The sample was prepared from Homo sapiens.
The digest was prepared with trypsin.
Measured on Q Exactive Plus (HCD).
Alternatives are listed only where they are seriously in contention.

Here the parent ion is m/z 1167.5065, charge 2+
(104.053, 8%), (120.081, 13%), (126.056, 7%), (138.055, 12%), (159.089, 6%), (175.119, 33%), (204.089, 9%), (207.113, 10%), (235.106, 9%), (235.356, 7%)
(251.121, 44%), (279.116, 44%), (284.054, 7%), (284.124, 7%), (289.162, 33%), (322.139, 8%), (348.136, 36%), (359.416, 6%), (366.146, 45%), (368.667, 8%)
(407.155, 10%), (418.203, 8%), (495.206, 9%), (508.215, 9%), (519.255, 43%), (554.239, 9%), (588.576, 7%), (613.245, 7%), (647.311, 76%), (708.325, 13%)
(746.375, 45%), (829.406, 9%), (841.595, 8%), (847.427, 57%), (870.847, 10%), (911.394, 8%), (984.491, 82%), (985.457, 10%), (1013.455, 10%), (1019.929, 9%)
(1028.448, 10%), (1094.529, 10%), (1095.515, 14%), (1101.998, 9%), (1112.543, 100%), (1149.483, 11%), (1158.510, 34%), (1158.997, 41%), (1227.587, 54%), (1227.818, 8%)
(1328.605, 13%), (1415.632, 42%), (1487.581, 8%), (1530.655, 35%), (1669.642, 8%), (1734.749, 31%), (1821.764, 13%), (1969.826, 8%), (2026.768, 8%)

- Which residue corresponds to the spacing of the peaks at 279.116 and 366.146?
  The difference is 87.030, which corresponds to serine (S), residue mass 87.032.

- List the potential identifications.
  MFSFSGFDSTN(+0.98)QHTVQTENR 99%

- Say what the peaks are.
  * 175.119 = y1+
* 289.162 = y2+
* 418.203 = y3+
* 519.255 = y4+
* 647.311 = y5+
* 746.375 = y6+
* 847.427 = y7+
* 984.491 = y8+
* 1112.543 = y9+
* 1227.587 = y10+
* 1328.605 = y11+
* 1415.632 = y12+
* 708.325 = y12++
* 1530.655 = y13+
* 1734.749 = y15+
* 1821.764 = y16+
* 911.394 = y16++
* 1028.448 = y18++
* 1101.998 = y19++
* 279.116 = b2+
* 366.146 = b3+
* 1487.581 = b13+
* 829.406 = y7-H2O+
* 1094.529 = y9-H2O+
* 1095.515 = y9-NH3+
* 1019.929 = y18-NH3++
* 348.136 = b3-H2O+
* 495.206 = b4-H2O+
* 251.121 = a2+
* 1158.510 = parent-H2O++
* 1158.997 = parent-NH3++
* 207.113 = internal FS-CO
* 235.106 = internal FS
* 322.139 = internal SFS
* 407.155 = internal SGFD
* 104.053 = imm M
* 120.081 = imm F

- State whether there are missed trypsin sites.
  No site was missed.

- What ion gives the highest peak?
  Assignment for m/z 1112.543: y9+, i.e. the last 9 residues (QHTVQTENR), charge 1+.

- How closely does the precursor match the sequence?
  Theory gives m/z 1167.5082; the error is then -1.5 ppm.